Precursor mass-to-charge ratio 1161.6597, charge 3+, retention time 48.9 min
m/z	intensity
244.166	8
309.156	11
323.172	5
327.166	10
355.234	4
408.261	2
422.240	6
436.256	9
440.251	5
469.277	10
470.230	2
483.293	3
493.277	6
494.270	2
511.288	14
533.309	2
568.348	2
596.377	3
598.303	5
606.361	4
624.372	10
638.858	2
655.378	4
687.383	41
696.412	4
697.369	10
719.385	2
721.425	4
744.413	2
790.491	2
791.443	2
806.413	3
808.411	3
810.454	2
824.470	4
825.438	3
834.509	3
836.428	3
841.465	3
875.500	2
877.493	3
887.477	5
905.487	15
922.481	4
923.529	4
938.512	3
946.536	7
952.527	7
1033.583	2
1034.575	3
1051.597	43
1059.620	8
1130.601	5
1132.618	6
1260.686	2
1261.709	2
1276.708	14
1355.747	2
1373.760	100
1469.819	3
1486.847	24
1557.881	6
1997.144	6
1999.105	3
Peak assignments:
244.166 y2
469.277 y4
568.348 y5
655.378 y6
841.465 y7
638.858 y11 2+
687.383 y12 2+
1557.881 y14
355.234 b3
696.412 b6
824.470 b7
952.527 b8
1051.597 b9
1276.708 b11
1373.760 b12
1486.847 b13
1997.144 b18
1033.583 b9-H2O
1034.575 b9-NH3
1355.747 b12-H2O
1469.819 b13-NH3
309.156 PQT-H2O internal
323.172 PQP internal
327.166 PQT internal
422.240 VPQP internal
436.256 PQPI internal
440.251 IPQT internal
511.288 PQTLA internal
533.309 PQPIP internal
598.303 PLMQQ internal
624.372 PQTLAL internal
697.369 PLMQQV internal
719.385 PPQPLW internal
Match: LLQPLMQQVPQPIPQTLALPPQPLWSVPQPK - 99%
Modifications: none
Molecular formula: C164H264N40O41S
Theoretical neutral mass: 3481.9523 Da
Error: +1.4 ppm
Share of listed intensity explained: 77%
Cleavages seen: 17 of 30
Order taken from the database: L1-Q3, P4-M6, P10-Q11, P14-L17, P21-L24, P28-Q29, P30-K31

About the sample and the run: Sample from Homo sapiens. The experiment used HCD for fragmentation.